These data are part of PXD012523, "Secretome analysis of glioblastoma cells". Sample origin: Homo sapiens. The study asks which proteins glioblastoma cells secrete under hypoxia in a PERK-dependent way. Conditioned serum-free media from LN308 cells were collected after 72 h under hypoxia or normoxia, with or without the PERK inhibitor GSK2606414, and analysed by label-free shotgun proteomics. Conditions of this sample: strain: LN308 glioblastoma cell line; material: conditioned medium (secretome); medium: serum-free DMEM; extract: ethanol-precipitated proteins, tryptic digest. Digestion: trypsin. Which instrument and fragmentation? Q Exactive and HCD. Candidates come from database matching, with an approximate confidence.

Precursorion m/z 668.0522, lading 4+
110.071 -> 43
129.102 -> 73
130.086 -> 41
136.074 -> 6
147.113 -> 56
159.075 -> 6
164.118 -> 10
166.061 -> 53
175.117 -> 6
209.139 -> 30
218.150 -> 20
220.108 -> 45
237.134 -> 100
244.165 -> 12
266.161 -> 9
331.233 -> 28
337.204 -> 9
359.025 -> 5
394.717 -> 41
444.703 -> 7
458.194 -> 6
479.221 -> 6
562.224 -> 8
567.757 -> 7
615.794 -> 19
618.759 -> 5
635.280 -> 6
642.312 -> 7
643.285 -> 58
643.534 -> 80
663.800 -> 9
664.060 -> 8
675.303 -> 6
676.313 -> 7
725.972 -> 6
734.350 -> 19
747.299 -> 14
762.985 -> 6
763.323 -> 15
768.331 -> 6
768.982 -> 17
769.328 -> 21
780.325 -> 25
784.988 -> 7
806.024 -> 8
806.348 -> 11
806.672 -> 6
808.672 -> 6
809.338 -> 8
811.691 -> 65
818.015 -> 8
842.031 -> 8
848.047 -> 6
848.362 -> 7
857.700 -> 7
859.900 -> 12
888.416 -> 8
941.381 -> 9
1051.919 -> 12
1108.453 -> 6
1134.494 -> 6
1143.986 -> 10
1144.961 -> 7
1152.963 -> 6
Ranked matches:
- VHKEC[Carbamidomethyl]C[Carbamidomethyl]HGDLLE[Carbamidomethyl]C[Carbamidomethyl]ADDRADLAK [80%]
- VHKEC[Carbamidomethyl]C[Carbamidomethyl]HGDLLEC[Carbamidomethyl]AD[Carbamidomethyl]DRADLAK [5%]
The doubt is over which residue is modified.
Precursor neutral mass: 2668.180 Da
Peaks accounted for, assuming the first:
Imm-H	110.071
y1-H2O	129.102
y1-NH3	130.086
y1	147.113
a2	209.139
y2	218.150
b2	237.134
internal HK	266.161
y3	331.233
y6++	337.204
y7++	394.717
internal ADDR	458.194
b9++	562.224
y10++	567.757
b10++	618.759
y21++++	643.285
y21++++ M+1	643.534
precursor-NH3++++	663.800
b11++	675.303
y18+++	725.972
b12++	768.331
y19+++	768.982
b19+++	780.325
y20+++	811.691
b20+++	818.015
b13++	848.362
y15++	859.900
b15++	941.381
y19-H2O++	1143.986
y19++	1152.963